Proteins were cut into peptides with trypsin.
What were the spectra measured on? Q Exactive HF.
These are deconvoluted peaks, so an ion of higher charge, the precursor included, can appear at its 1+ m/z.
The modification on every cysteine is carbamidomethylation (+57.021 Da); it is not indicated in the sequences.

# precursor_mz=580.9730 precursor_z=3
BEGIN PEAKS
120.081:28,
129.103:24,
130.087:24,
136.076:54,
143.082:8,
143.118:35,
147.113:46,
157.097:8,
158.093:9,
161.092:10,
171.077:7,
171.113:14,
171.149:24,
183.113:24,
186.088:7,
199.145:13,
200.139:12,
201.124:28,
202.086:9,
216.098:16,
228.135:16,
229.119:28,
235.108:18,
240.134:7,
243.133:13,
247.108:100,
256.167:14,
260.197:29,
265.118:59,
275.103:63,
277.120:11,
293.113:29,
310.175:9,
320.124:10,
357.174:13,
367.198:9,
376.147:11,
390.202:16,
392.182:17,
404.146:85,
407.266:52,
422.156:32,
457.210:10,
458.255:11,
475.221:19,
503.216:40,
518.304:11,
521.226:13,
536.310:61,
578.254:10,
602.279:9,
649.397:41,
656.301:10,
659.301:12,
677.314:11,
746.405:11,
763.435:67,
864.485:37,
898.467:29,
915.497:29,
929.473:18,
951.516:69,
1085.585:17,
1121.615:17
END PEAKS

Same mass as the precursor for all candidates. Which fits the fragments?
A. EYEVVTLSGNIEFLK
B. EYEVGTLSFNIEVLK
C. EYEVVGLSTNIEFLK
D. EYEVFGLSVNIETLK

Answer: C
Matching the b and y ions to the spectrum gives 10 for A, 6 for B, 13 for C and 5 for D.

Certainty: 0.99
Marked peaks: [(404.146, "b3-H2O"), (951.516, "y8"), (763.435, "y6"), (275.103, "b2-H2O"), (536.310, "y4"), (265.118, "a2"), (136.076, "immonium Y"), (407.266, "y3"), (147.113, "y1"), (649.397, "y5"), (503.216, "b4-H2O"), (864.485, "y7"), (143.118, "int GL-CO"), (422.156, "b3"), (260.197, "y2"), (293.113, "b2"), (201.124, "int LS"), (229.119, "int EV"), (120.081, "immonium F"), (129.103, "y1-H2O"), (171.149, "int VV-CO"), (130.087, "y1-NH3"), (183.113, "int LS-H2O"), (1121.615, "y10"), (392.182, "int YEV"), (216.098, "int TN"), (390.202, "int IEF"), (228.135, "int NI"), (256.167, "int VVG"), (171.113, "int GL"), (199.145, "int VV"), (521.226, "b4"), (243.133, "int IE"), (200.139, "int NI-CO"), (659.301, "b6-H2O"), (277.120, "int EF"), (677.314, "b6"), (746.405, "y6-NH3"), (602.279, "b5-H2O"), (157.097, "int VG")]